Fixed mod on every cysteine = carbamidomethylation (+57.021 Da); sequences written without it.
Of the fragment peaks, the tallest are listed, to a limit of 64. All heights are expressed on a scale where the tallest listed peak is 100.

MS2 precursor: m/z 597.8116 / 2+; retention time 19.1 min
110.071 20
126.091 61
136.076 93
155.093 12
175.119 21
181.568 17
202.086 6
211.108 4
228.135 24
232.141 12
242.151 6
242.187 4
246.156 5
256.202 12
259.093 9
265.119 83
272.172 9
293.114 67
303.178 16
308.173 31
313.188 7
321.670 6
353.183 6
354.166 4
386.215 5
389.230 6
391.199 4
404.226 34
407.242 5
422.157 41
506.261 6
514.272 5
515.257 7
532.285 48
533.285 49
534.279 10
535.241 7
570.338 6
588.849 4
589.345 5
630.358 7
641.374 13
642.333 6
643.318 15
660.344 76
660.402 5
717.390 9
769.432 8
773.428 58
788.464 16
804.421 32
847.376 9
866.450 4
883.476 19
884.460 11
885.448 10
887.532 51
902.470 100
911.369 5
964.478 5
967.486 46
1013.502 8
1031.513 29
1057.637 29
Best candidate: GK[+42.0106]YSSGK[+42.0106]VER
Estimated probability: 70%
Next best: n/a
Interpreted peaks:
110.071 20 unknown
126.091 61 immonium K(ac)-NH3
136.076 93 immonium Y
155.093 12 unknown
175.119 21 y1
181.568 17 unknown
202.086 6 unknown
211.108 4 b2-NH3
228.135 24 b2
232.141 12 unknown
242.151 6 unknown
242.187 4 unknown
246.156 5 unknown
256.202 12 unknown
259.093 9 unknown
265.119 83 unknown
272.172 9 unknown
293.114 67 unknown
303.178 16 unknown
308.173 31 unknown
313.188 7 unknown
321.670 6 unknown
353.183 6 unknown
354.166 4 unknown
386.215 5 unknown
389.230 6 unknown
391.199 4 b3
404.226 34 unknown
407.242 5 unknown
422.157 41 unknown
506.261 6 unknown
514.272 5 unknown
515.257 7 unknown
532.285 48 unknown
533.285 49 unknown
534.279 10 unknown
535.241 7 unknown
570.338 6 unknown
588.849 4 unknown
589.345 5 unknown
630.358 7 y5
641.374 13 unknown
642.333 6 unknown
643.318 15 unknown
660.344 76 unknown
660.402 5 unknown
717.390 9 y6
769.432 8 unknown
773.428 58 unknown
788.464 16 unknown
804.421 32 y7
847.376 9 unknown
866.450 4 unknown
883.476 19 unknown
884.460 11 unknown
885.448 10 unknown
887.532 51 unknown
902.470 100 unknown
911.369 5 unknown
964.478 5 unknown
967.486 46 y8
1013.502 8 unknown
1031.513 29 unknown
1057.637 29 unknown

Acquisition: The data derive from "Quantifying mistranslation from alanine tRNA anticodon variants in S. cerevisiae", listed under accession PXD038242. organism=Saccharomyces cerevisiae. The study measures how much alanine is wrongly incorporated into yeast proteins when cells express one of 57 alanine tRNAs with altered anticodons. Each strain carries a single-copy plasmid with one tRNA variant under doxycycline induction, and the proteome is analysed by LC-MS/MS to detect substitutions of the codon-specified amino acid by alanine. Sample details: material: cells; medium: medium lacking leucine and uracil. Enzyme used for proteolysis: trypsin. MS instrument: Orbitrap Eclipse | fragmentation: HCD.